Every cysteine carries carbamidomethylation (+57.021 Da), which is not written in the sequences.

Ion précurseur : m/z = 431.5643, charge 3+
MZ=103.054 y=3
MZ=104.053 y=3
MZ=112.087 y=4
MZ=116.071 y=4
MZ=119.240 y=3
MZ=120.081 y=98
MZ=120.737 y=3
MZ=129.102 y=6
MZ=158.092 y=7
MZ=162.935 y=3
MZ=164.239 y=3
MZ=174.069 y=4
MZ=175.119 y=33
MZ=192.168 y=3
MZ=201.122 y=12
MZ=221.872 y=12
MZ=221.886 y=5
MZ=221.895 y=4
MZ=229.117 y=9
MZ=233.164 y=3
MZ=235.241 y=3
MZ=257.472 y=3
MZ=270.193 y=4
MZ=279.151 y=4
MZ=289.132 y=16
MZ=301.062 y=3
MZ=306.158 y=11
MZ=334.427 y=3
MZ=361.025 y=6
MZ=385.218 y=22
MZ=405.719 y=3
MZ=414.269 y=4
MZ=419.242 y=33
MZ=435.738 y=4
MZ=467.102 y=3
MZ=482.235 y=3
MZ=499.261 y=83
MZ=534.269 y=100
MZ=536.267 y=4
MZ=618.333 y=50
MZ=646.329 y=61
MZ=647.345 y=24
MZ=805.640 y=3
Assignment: RIDNFIDLMR (99%)
Monoisotopic mass: 1291.6707 Da
Precursor mass error: +0.3 ppm
Intensity explained: 82%
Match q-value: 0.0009
Residues whose order the peaks leave open: R1-I2
Ion assignments: 175.119 is y1, 306.158 is y2, 419.242 is y3, 534.269 is y4, 270.193 is b2, 385.218 is b3, 499.261 is b4, 646.329 is b5, 158.092 is y1-NH3, 289.132 is y2-NH3, 482.235 is b4-NH3, 618.333 is a5, 201.122 is internal ID-CO, 229.117 is internal ID, 104.053 is imm M, 112.087 is imm R-NH3, 120.081 is imm F

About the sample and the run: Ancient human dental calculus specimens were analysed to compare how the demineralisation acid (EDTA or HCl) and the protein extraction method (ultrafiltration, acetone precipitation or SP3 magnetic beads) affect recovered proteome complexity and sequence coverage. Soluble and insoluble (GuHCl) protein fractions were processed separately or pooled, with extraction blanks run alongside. Sample conditions: organism: Homo sapiens; material: ancient dental calculus; protein fraction: insoluble (GuHCl). The protein sample was treated with trypsin for digestion.